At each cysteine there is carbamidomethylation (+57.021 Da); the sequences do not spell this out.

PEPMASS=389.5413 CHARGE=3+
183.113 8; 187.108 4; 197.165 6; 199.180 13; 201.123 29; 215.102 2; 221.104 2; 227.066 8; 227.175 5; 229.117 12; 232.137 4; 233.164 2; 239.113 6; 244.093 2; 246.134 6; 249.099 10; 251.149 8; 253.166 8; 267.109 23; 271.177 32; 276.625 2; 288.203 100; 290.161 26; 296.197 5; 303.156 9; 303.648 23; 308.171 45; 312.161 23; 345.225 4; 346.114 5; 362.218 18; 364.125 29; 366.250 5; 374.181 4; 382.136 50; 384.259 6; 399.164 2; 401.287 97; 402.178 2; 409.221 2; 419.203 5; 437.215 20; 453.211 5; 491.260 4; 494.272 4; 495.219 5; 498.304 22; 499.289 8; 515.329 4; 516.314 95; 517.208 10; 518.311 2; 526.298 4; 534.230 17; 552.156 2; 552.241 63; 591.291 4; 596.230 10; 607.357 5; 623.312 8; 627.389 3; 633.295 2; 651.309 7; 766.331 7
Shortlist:
#1 GLHEDVDLLR (confidence 90%)
Modified residues: none; Calculated mass: 1165.6091 Da; Matched intensity: 79%; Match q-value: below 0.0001; Species: Leishmania mexicana; Precursor neutral mass: 1165.602 Da
Fragment ions: internal-DV-28 (187.11) | internal-LL-28 (199.18) | internal-DL-28 (201.12) | internal-DV (215.10) | internal-LL (227.18) | internal-DL (229.12) | internal-HE-28 (239.11) | internal-HE-18 (249.10) | internal-LH (251.15) | internal-HE (267.11) | y(2)-17 (271.18) | b(5)^2 (276.63) | y(2) (288.20) | b(3)-18 (290.16) | b(3) (308.17) | internal-HED-18 (364.13) | internal-HED (382.14) | y(3)-17 (384.26) | y(3) (401.29) | a(4) (409.22) | b(4)-18 (419.20) | b(4) (437.22) | internal-LHED (495.22) | y(4)-18 (498.30) | y(4)-17 (499.29) | y(4) (516.31) | b(5)-18 (534.23) | b(5) (552.24) | a(6) (623.31) | b(6)-18 (633.30) | b(6) (651.31) | b(7) (766.33)

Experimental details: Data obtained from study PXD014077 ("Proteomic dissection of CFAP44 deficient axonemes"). Sample: Leishmania mexicana MHOM/GT/2001/U1103. The proteins underwent trypsin digestion. Fragmentation was carried out by HCD, with Q Exactive as the instrument.